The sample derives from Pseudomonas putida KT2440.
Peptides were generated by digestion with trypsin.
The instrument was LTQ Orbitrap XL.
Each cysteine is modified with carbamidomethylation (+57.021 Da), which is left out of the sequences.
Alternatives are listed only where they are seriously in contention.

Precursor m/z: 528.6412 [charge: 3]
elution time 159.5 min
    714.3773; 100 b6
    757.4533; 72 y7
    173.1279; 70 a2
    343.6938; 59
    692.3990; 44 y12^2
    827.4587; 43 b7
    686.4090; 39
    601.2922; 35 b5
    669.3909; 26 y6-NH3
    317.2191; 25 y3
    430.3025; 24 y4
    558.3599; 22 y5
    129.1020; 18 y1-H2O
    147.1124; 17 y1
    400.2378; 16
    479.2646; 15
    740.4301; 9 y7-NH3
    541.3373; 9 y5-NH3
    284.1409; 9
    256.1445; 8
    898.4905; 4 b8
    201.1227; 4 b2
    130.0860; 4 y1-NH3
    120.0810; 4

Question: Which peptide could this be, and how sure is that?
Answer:
1) SLDRELLAQQLGLK 0.99

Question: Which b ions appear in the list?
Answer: b2, b5, b6, b7 and b8.